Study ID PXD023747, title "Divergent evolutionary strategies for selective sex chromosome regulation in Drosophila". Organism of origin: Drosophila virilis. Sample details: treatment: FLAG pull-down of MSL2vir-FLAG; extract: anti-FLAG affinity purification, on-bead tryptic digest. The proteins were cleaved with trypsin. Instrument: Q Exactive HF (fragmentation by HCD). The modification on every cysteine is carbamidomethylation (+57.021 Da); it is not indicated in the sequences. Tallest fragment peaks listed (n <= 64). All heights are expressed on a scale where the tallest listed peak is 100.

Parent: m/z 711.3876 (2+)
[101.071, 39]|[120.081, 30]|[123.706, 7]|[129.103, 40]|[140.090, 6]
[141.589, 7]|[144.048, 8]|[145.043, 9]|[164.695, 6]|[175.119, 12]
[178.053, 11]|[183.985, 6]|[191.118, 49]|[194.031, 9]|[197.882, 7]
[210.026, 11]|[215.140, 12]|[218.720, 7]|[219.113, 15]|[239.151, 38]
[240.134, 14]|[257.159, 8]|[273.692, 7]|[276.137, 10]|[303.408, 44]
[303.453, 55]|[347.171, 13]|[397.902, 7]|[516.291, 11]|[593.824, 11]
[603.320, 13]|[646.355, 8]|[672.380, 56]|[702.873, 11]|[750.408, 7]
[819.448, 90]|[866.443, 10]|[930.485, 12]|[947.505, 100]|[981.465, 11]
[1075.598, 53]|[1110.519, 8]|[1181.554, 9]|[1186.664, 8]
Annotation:
immonium Q 101.07
immonium F 120.08
y(1) 175.12
a(2) 191.12
b(2) 219.11
internal-QK 257.16
internal-FQ 276.14
b(3) 347.17
y(4) 516.29
y(10)-NH3²⁺ 593.82
b(5) 603.32
y(6) 672.38
parent-NH3²⁺ 702.87
y(7) 819.45
y(8)-NH3 930.49
y(8) 947.51
y(9) 1075.60
Rank 1: AFQKQFGVNLNR (prob. 0.99)
PTMs: none; Elemental formula: C64H100N20O17; Theoretical neutral mass: 1420.7575 Da; Mass error: +2.2 ppm; Matched intensity: 59%; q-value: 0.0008; Protein: Small ribosomal subunit protein uS17 (Dvir\GJ21555, A0A0Q9WB93); Order taken from the database: A1-F2, G7-V8, N9-N11